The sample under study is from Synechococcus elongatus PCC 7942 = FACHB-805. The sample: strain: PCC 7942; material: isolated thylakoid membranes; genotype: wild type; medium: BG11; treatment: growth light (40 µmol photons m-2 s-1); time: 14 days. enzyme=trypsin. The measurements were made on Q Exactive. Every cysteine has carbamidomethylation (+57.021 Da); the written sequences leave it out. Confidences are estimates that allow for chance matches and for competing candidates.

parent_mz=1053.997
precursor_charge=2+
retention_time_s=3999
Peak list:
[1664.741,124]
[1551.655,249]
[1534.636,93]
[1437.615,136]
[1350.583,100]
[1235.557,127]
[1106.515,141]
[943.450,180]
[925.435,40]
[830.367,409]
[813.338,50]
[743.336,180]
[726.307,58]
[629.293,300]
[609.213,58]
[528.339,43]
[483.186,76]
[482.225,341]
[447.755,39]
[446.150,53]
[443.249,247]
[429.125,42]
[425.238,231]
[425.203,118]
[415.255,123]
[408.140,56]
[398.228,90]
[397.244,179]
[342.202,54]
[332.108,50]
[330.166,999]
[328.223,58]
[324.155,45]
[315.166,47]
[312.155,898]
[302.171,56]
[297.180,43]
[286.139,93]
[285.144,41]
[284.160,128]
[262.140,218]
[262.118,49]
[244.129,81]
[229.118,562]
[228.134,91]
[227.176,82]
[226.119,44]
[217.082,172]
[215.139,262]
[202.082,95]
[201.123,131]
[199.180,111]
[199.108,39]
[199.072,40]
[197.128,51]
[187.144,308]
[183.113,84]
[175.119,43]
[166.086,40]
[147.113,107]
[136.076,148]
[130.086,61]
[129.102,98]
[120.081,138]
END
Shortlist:
  IDTLLNSDEYLSNFGYDK	0.99
Mods: none | Molecular formula: C94H139N21O34 | Cleavages seen: 16 of 17 | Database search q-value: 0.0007 | From protein: Phycobilisome rod-core linker polypeptide (Synpcc7942_2030, Q31LK9) | Protein's organism: Synechococcus elongatus | Order taken from the database: I1-D2
Interpreted peaks: y1 at 147.113, y2 at 262.140, y3 at 425.203, y4 at 482.225, y5 at 629.293, y6 at 743.336, y7 at 830.367, y8 at 943.450, y9 at 1106.515, y10 at 1235.557, y11 at 1350.583, y12 at 1437.615, y13 at 1551.655, y14 at 1664.741, b2 at 229.118, b3 at 330.166, b4 at 443.249, y1-18 at 129.102, y1-17 at 130.086, y2-18 at 244.129, y6-17 at 726.307, y7-17 at 813.338, y8-18 at 925.435, y13-17 at 1534.636, b3-18 at 312.155, b4-18 at 425.238, a2 at 201.123, a3 at 302.171, a4 at 415.255, int(TL-28) at 187.144, int(TL-18) at 197.128, int(DT-18) at 199.072, int(LL-28) at 199.180, int(NS) at 202.082, int(TL) at 215.139, int(DT) at 217.082, int(LL) at 227.176, int(LN) at 228.134, int(NF) at 262.118, int(LNS) at 315.166, int(TLL) at 328.223, int(SDE) at 332.108, int(DEY) at 408.140, int(NSDE) at 446.150, int(FGYD) at 483.186, Imm-F at 120.081, Imm-Y at 136.076